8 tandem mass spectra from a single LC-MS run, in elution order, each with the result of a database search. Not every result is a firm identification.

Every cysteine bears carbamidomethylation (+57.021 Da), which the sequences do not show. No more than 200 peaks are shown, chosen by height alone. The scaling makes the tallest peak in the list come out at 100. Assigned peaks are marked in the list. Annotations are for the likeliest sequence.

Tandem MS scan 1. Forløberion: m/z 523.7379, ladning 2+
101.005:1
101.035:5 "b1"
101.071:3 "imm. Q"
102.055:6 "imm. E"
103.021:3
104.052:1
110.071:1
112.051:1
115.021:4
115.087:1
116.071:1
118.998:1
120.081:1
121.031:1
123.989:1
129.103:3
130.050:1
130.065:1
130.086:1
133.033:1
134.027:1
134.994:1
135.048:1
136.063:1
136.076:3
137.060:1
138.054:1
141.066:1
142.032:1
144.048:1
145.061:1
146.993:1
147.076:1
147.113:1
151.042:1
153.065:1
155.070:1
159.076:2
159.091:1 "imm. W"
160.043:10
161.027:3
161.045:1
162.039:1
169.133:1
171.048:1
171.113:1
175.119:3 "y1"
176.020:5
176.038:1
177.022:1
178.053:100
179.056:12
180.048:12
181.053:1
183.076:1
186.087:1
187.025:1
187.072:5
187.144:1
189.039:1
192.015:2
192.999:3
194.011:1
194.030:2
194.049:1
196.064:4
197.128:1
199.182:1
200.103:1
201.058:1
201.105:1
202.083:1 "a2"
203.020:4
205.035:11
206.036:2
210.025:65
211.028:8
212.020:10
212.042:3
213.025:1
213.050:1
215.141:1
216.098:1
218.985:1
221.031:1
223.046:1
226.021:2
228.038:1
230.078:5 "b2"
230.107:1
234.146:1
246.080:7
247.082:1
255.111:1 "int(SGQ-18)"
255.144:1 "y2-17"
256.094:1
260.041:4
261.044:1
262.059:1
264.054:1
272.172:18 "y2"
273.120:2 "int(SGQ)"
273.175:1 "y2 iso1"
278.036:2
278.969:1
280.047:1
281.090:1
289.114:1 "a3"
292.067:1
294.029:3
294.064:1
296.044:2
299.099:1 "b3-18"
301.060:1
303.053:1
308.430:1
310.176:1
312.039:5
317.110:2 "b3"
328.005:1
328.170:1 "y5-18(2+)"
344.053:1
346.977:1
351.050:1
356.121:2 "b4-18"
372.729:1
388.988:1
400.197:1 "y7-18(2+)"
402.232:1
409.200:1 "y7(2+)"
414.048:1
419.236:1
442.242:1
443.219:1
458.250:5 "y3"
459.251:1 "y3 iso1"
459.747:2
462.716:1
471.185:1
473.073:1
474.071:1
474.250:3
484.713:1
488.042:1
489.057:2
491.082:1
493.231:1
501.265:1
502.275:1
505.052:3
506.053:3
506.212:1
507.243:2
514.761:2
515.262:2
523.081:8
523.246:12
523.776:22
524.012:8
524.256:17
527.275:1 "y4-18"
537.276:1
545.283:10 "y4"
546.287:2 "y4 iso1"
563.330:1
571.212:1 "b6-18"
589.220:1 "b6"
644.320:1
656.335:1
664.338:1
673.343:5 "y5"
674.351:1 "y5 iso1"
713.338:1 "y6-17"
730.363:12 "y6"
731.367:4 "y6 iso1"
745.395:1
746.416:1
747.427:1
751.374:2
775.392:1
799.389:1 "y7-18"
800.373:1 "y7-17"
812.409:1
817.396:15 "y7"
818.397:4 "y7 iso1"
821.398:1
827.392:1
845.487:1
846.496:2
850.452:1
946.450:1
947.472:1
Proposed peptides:
- [+43.0058]-GESGQSWPR - 85%
PTMs: carbamylation on the N-terminus
Molecular formula: C43H63N15O16
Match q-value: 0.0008
Source protein: Prostaglandin E synthase 3 (PTGES3, Q15185)
Measured neutral mass: 1045.461 Da
Order taken from the database: none

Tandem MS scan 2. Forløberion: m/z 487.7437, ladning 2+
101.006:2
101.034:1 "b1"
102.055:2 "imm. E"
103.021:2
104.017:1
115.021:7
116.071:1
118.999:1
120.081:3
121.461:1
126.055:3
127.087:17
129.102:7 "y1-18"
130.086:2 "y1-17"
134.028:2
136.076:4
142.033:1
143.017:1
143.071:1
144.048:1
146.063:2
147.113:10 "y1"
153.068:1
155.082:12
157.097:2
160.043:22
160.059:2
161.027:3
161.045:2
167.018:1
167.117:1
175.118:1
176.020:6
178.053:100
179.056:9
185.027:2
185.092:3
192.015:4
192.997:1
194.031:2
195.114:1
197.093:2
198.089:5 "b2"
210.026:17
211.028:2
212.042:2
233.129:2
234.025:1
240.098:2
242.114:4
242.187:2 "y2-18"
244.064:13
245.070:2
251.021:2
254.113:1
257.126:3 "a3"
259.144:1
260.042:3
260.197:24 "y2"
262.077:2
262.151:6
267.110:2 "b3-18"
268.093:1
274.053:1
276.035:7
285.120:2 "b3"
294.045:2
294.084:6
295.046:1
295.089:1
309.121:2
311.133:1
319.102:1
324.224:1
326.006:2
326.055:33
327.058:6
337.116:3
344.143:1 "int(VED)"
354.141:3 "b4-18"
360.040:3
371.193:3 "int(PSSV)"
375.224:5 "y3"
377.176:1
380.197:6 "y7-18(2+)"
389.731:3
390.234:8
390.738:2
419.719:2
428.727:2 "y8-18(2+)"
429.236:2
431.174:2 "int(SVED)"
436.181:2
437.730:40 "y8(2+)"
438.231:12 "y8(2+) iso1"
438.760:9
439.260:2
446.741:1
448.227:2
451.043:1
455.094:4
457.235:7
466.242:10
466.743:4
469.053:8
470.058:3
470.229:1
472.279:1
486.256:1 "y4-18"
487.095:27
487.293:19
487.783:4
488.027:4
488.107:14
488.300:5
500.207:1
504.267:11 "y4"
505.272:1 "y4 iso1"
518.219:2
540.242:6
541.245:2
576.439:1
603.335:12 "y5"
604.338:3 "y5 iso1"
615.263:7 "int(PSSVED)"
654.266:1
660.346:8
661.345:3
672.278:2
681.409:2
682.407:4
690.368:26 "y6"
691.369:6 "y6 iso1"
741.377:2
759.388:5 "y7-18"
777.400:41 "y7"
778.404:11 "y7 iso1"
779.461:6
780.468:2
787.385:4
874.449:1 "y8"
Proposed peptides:
- [+43.0058]-GPSSVEDIK - 85%
PTMs: carbamylation on the N-terminus
Molecular formula: C40H67N11O17
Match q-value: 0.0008
Source protein: Nucleophosmin (NPM1, P06748)
Measured neutral mass: 973.473 Da
Order taken from the database: none

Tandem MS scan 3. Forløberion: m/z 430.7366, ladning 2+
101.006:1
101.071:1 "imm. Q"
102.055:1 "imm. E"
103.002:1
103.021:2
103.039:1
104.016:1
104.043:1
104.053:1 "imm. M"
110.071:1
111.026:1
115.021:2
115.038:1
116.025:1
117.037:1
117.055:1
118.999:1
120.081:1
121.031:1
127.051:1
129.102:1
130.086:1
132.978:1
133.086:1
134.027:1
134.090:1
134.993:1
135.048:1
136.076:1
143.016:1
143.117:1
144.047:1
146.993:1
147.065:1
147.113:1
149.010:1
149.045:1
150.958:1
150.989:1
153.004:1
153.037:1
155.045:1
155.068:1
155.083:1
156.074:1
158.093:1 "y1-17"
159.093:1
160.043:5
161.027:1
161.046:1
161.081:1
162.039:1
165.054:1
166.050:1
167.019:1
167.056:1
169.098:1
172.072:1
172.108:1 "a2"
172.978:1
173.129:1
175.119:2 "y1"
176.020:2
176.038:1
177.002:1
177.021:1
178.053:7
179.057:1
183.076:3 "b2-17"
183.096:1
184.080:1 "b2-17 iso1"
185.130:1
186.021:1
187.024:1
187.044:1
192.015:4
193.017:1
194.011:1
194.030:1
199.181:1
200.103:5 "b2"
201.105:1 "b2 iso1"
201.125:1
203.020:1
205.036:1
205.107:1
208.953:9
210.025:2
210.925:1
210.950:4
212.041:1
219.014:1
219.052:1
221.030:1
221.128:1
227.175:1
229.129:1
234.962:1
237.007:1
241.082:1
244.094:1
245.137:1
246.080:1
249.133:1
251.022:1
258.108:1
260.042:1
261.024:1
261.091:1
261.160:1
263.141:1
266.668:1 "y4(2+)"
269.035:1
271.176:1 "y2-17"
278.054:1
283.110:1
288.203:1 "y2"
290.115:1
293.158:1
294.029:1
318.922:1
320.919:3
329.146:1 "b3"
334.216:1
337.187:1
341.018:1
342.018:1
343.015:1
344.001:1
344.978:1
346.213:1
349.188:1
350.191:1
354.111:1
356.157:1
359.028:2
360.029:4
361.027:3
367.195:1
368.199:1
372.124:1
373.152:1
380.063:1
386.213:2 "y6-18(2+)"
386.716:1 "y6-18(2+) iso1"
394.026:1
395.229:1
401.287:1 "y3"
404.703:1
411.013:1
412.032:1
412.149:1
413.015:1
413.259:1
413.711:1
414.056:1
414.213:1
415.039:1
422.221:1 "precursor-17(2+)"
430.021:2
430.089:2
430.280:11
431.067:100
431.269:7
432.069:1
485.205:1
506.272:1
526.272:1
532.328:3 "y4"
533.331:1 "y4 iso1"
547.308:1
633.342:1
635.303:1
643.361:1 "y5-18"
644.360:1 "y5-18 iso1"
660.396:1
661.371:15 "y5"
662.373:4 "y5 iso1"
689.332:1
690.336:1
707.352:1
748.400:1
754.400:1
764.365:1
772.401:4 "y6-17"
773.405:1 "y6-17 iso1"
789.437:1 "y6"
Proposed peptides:
- AQEMLLR - 99%
PTMs: none
Molecular formula: C36H65N11O11S
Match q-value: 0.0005
Source protein: Epidermal growth factor receptor kinase substrate 8-like protein 1 (EPS8L1, Q8TE68)
Measured neutral mass: 859.459 Da
Order taken from the database: none

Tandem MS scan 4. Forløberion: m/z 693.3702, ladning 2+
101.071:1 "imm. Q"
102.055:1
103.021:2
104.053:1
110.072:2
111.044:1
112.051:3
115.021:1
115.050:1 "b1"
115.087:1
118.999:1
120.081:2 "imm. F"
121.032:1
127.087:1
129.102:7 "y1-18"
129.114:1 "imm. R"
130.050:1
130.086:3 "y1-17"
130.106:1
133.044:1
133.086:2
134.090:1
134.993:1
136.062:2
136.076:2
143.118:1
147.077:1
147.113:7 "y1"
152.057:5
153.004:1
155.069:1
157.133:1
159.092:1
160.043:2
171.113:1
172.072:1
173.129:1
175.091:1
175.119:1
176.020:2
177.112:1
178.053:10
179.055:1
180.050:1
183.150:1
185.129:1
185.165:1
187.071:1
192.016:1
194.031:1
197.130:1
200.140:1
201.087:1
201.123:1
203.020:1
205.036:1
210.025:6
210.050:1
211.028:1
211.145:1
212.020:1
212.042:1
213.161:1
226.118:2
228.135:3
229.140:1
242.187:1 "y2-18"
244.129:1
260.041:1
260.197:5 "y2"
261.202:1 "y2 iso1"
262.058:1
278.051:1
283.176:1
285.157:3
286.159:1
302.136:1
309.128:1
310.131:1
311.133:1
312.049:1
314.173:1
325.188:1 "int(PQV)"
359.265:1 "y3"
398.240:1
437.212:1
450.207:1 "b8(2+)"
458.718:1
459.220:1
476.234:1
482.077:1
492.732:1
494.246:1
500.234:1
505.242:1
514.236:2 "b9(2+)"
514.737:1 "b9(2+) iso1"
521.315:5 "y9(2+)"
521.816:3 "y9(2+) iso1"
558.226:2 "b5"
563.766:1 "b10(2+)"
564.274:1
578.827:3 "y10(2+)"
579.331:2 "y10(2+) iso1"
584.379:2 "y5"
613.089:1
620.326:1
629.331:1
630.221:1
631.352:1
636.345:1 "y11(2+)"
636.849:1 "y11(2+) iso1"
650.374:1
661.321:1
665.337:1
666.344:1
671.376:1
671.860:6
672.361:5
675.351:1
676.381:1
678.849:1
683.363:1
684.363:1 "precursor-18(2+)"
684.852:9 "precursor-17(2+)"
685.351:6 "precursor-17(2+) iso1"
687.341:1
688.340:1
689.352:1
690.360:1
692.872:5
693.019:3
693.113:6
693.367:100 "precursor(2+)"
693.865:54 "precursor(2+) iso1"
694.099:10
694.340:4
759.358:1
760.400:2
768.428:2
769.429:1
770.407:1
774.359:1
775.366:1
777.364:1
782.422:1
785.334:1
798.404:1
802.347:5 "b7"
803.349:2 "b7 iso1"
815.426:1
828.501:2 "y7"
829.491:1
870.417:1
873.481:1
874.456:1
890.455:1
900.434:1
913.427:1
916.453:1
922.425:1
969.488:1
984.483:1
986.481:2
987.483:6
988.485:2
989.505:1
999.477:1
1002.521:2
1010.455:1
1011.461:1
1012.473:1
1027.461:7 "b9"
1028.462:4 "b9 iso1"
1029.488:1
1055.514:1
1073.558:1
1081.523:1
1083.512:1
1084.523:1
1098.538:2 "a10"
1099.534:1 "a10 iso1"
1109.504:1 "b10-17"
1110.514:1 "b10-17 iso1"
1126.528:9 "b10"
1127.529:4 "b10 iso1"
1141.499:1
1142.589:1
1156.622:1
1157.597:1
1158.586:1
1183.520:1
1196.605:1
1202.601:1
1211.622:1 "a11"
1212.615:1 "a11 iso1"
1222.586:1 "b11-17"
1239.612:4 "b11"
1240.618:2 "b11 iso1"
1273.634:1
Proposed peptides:
- [+43.0058]-ADDGRPFPQVIK - 85%
PTMs: carbamylation on the N-terminus
Molecular formula: C61H96N18O19
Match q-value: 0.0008
Source protein: Fructose-bisphosphate aldolase A (ALDOA, P04075)
Measured neutral mass: 1384.726 Da
Order taken from the database: G4-R5, P6-F7

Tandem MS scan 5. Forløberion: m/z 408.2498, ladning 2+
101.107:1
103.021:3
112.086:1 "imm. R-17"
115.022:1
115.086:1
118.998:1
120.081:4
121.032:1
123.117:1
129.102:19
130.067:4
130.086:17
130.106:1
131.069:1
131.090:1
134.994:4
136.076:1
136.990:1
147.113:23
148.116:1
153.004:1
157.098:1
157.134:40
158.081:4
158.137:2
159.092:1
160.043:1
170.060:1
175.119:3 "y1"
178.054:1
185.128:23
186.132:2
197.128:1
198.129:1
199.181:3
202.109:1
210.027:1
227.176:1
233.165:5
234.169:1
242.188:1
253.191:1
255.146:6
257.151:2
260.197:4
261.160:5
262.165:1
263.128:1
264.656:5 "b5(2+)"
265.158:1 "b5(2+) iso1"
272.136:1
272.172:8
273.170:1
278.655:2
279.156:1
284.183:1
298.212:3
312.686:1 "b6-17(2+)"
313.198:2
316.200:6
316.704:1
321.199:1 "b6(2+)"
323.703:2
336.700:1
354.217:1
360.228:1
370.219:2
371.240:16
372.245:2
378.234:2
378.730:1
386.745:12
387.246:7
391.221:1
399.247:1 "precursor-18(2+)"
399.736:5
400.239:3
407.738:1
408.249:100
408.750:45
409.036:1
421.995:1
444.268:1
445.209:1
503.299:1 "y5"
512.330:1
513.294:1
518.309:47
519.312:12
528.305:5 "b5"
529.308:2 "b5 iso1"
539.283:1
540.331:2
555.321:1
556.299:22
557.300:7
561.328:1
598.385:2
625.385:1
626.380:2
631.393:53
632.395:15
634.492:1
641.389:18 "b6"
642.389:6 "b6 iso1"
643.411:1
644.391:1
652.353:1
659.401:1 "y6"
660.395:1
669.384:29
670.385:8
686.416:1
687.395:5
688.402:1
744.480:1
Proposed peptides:
- RRTGGLR - 45%
Measured neutral mass: 814.485 Da

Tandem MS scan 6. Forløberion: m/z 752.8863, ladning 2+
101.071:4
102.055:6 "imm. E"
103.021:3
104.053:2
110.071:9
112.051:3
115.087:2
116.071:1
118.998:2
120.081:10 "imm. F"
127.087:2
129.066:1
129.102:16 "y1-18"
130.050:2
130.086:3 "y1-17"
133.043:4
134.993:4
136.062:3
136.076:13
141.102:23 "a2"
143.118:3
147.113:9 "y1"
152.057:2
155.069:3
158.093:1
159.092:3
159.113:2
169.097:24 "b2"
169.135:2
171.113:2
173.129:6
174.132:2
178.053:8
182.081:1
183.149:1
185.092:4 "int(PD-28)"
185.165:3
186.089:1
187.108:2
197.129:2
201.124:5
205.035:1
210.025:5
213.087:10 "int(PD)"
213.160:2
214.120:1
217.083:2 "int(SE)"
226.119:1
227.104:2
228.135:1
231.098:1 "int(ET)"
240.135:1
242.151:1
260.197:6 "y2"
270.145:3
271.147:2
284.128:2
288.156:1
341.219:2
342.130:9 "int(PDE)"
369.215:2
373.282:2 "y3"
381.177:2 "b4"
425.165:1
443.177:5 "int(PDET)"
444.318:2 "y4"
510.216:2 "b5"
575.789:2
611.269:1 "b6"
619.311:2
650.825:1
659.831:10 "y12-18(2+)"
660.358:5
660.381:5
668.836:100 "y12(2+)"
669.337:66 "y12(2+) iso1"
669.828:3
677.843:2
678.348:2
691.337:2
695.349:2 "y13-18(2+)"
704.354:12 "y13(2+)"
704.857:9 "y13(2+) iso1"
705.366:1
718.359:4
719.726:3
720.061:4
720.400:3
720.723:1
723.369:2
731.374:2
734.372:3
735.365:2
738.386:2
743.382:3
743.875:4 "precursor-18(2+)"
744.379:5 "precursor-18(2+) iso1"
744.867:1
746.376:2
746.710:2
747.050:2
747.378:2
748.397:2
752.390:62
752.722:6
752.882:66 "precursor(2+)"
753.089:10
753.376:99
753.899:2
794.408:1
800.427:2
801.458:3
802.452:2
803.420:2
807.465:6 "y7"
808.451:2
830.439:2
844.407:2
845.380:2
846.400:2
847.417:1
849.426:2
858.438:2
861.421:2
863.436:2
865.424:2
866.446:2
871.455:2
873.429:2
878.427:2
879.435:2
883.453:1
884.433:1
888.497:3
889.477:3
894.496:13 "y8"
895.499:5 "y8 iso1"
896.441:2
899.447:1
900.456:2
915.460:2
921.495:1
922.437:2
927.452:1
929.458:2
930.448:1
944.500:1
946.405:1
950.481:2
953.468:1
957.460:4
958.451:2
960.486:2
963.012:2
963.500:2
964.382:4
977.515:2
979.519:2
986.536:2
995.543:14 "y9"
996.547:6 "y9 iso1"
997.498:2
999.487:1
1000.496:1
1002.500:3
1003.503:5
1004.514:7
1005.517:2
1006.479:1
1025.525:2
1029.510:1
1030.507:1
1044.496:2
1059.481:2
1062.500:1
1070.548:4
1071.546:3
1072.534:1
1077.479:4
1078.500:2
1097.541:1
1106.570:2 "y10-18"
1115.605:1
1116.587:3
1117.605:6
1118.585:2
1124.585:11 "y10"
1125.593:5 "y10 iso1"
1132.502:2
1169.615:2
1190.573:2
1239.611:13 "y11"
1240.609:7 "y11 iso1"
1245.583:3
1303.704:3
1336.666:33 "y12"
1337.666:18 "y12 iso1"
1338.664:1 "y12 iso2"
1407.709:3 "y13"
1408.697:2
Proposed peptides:
- PAPDETSFSEALLK - 99%
PTMs: none
Molecular formula: C67H105N15O24
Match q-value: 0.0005
Source protein: Interleukin enhancer-binding factor 2 (ILF2, Q12905)
Measured neutral mass: 1503.758 Da
Order taken from the database: F8-E10

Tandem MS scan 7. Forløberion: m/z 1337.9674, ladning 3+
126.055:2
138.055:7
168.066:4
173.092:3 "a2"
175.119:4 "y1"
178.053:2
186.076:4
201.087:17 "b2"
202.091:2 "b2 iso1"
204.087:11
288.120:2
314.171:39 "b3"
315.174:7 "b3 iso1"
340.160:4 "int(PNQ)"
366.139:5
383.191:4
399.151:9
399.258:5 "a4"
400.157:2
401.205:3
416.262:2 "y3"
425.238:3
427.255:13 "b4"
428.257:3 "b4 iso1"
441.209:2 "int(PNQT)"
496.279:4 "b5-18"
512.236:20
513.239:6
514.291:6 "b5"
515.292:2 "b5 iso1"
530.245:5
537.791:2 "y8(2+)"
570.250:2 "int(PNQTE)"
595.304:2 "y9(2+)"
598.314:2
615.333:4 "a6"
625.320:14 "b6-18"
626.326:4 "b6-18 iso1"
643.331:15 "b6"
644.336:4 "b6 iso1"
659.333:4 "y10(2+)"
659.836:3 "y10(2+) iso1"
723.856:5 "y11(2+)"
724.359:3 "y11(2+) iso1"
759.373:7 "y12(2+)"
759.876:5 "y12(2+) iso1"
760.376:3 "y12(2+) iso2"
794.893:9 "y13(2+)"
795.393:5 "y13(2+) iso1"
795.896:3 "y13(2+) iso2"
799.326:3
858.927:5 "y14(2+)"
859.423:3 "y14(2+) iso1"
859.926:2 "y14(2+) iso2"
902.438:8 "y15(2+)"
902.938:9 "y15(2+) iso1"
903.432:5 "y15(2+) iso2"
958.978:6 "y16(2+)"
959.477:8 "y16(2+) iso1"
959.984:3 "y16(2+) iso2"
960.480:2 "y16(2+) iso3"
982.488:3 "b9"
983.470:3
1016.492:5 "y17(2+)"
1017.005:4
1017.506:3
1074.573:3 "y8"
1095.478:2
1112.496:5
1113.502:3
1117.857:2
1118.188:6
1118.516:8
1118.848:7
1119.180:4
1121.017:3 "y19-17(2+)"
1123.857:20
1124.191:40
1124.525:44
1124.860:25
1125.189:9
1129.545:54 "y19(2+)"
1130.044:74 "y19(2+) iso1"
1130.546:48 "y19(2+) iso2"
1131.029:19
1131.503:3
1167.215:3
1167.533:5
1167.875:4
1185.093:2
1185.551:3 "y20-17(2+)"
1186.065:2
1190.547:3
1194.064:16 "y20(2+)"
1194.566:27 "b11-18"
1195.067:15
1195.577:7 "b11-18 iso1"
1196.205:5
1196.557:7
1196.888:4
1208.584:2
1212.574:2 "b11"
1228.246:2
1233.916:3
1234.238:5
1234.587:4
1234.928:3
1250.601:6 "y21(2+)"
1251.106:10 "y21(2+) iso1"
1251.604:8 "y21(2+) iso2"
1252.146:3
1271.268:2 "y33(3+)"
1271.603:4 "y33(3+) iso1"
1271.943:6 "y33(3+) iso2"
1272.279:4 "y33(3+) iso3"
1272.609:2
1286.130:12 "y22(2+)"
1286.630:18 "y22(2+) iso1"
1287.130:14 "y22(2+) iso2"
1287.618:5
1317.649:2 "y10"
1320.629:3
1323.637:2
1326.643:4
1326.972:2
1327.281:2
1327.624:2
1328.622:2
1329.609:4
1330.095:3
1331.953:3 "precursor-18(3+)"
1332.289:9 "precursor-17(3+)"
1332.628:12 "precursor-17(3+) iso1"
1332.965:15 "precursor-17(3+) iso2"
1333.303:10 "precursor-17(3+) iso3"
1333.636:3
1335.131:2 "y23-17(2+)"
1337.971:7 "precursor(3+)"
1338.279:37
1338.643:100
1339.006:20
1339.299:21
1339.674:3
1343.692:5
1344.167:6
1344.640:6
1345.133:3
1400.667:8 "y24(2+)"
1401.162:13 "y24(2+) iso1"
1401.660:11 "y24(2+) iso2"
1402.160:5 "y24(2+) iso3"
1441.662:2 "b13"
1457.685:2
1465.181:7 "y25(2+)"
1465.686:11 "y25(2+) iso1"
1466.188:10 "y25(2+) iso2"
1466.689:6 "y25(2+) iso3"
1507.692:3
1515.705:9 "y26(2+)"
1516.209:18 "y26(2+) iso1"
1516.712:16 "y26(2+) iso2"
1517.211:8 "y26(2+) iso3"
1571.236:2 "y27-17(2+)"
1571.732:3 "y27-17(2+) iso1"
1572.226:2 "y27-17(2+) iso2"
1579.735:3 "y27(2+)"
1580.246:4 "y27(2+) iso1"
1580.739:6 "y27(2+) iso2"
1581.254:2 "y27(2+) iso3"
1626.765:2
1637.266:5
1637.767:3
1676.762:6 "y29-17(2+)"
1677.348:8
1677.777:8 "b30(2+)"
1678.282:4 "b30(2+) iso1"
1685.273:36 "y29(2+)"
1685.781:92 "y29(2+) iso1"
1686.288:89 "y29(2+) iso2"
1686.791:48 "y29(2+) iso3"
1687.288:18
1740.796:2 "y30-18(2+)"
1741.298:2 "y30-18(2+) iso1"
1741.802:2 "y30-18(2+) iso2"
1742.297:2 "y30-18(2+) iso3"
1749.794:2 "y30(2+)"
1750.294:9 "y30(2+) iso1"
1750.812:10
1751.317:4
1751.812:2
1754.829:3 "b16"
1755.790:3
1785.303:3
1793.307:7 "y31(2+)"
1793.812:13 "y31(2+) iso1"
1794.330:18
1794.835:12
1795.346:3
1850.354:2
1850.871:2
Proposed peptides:
- AELLSEPNQTENDALEPEDLSQAAEQDEMRLELQR - 99%
PTMs: none
Molecular formula: C165H267N47O67S
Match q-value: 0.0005
Source protein: Somatostatin (SST, P61278)
Measured neutral mass: 4010.880 Da
Order taken from the database: A1-E2, P7-N8, N12-D13, P17-E18, E28-R30, L31-E32, L33-Q34

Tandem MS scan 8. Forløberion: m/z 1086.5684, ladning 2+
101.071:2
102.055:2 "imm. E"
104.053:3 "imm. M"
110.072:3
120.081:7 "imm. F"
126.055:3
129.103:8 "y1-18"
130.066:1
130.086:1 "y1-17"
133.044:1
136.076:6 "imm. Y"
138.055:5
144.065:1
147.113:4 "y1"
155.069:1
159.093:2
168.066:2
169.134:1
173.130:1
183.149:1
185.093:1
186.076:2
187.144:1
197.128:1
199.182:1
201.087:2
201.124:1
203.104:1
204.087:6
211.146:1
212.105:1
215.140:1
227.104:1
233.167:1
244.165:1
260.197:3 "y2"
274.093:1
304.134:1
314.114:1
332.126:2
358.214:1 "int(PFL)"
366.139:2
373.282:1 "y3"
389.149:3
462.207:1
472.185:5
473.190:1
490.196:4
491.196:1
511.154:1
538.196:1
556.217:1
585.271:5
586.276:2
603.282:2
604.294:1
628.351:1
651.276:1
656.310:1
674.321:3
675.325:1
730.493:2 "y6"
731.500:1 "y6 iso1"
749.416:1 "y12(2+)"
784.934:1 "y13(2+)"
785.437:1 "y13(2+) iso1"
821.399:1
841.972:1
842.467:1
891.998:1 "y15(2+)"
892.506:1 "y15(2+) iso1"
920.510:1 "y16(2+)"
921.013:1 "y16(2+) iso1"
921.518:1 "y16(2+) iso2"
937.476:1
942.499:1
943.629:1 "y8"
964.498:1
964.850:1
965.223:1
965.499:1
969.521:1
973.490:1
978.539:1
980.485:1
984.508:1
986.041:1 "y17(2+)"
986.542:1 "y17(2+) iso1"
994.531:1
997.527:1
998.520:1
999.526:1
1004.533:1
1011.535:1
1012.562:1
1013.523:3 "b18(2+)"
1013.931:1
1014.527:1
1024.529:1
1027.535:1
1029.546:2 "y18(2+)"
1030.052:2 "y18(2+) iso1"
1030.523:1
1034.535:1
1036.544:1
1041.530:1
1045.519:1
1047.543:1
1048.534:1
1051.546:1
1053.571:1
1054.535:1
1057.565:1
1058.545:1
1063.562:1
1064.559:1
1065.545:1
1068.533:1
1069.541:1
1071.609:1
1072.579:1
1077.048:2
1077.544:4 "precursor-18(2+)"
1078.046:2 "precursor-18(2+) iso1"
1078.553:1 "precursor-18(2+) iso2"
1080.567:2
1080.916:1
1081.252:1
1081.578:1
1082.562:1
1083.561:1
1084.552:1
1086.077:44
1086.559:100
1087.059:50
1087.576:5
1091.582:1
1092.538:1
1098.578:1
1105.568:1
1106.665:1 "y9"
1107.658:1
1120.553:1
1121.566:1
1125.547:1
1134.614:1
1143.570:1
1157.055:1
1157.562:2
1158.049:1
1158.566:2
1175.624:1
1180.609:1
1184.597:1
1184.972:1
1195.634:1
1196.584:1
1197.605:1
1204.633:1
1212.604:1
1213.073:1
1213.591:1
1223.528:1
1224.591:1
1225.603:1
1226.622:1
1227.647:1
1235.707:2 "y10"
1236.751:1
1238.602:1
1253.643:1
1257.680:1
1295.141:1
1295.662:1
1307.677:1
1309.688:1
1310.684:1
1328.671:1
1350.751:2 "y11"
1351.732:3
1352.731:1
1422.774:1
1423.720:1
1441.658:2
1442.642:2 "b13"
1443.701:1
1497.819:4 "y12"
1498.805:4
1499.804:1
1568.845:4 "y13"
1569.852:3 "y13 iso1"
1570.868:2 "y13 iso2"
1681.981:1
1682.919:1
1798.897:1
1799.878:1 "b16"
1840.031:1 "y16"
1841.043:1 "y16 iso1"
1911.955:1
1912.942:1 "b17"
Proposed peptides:
- [+43.0058]-ASMGTLAFDEYGRPFLIIK - 50%
Measured neutral mass: 2171.122 Da

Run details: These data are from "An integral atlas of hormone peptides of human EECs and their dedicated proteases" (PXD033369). Taxonomy: Homo sapiens. The sample was digested using trypsin. The peptides were measured on Orbitrap Exploris 480.